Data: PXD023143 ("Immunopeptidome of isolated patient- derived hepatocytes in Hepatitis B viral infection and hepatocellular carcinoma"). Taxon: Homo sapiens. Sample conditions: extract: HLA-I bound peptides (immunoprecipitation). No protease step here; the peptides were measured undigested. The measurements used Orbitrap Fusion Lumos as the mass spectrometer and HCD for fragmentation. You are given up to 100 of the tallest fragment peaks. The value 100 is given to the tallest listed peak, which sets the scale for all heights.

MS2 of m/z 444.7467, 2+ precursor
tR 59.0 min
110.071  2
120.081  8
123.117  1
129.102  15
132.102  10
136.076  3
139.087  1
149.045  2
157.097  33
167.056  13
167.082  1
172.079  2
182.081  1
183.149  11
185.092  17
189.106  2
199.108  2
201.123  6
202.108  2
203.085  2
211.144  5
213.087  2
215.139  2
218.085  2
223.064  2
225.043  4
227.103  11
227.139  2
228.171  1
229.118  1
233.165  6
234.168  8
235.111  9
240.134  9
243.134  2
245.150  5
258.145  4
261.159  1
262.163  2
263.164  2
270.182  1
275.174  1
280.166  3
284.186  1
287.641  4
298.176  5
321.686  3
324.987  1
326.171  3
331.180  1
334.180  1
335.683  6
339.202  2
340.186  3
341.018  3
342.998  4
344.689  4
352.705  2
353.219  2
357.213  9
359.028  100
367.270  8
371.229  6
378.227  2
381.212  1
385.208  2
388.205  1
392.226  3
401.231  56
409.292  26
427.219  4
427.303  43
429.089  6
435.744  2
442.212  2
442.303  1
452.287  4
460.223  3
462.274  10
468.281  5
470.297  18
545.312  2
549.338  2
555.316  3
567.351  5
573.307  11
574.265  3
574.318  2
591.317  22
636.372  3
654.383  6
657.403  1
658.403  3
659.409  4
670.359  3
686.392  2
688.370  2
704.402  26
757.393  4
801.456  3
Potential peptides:
1. SPLEKVCL (prob. 0.99)
PTMs: none
Molecular formula: C39H69N9O12S
Calculated mass: 887.4786 Da
Precursor error: +0.2 ppm
Intensity explained: 43%
Neutral mass: 887.479 Da
Explained peaks: y(1) +L = 132.102, y(2) +C = 235.111, y(3) +V = 334.180, y(4) +K = 462.274, y(5) +E = 591.317, y(6) +L = 704.402, y(6)(2+) = 352.705, y(7) +P = 801.456, y(7)(2+) = 401.231, b(2) +SP = 185.092, b(3) +L = 298.176, b(4) +E = 427.219, b(5) +K = 555.316, b(6) +V = 654.383, b(7) +C = 757.393, y(5)-18 = 573.307, y(6)-18 = 686.392, y(7)-18(2+) = 392.226, b(2)-18 = 167.082, b(3)-18 = 280.166, b(6)-18 = 636.372, a(2) = 157.097, a(3) = 270.182, precursor-18(2+) = 435.744, int KVC = 331.180, int EKV-18 = 339.202, int PLE = 340.186, int LEK-18 = 353.219, int EKV = 357.213, int LEK = 371.229, int EKVC = 460.223, int PLEK = 468.281, int LEKV = 470.297, int PLEKV = 567.351, int PLEKVC = 670.359